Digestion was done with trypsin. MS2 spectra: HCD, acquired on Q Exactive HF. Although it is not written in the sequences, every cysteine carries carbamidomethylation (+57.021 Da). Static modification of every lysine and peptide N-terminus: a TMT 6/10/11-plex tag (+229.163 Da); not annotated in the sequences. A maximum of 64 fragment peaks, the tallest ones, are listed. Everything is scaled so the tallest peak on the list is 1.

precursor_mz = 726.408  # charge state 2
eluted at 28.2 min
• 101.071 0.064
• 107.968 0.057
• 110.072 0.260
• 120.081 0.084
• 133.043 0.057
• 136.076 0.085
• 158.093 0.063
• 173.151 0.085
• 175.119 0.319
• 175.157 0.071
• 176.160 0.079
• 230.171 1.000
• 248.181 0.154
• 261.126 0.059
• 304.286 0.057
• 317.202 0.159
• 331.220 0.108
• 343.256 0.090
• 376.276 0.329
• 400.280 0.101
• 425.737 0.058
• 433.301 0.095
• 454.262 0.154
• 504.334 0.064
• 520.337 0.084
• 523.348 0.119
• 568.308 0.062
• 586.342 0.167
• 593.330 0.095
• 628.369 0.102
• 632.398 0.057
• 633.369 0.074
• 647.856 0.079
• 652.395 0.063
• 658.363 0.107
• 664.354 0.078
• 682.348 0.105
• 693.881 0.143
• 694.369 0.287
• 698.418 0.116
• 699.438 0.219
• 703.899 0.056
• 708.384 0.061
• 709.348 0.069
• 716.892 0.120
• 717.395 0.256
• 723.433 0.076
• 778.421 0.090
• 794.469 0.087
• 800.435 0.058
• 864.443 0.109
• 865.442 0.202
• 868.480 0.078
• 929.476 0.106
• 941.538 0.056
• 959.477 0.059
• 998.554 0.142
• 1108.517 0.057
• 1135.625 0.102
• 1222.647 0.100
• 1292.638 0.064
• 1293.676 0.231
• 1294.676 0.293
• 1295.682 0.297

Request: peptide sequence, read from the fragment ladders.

Precursor (2+) at m/z 726.408: neutral mass 1450.801 Da.

y ladder, starting at 19.018 for water plus a proton, read from the C-terminus:
y1 376.276: +357.258 = K(+229.16)
y2 523.348: +147.072 = F
y3 652.395: +129.047 = E
y4 723.433: +71.038 = A
y5 794.469: +71.036 = A
y6 941.538: +147.069 = F
y7 998.554: +57.016 = G
y8 1135.625: +137.071 = H
Between the last y ion and the whole peptide (MH+): 316.18 = S with the terminal +229.16

Series: b; read from: N-terminus; start: a proton (1.007):
b1 317.202: +316.195 = S with the terminal +229.16
b2 454.262: +137.060 = H
b4 658.363: +204.101 = a gap (could be F + G, in either order)
b6 800.435: +142.072 = a gap consistent with A + A
b7 929.476: +129.041 = E
How far from the last b ion to MH+ minus water? 504.32 = a gap (could be F + K(+229.16), in either order)

Peptide matched to the spectrum: SHGFAAEFK, computed mass 1450.797 Da.

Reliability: very high, 99%
Interpreted peaks: 376.276 (y1), 523.348 (y2), 652.395 (y3), 723.433 (y4), 794.469 (y5), 941.538 (y6), 998.554 (y7), 1135.625 (y8), 568.308 (y8 2+), 317.202 (b1), 454.262 (b2), 658.363 (b4), 800.435 (b6), 929.476 (b7), 717.395 (precursor-H2O 2+), 110.072 (H immonium), 120.081 (F immonium), 230.171 (intact tag)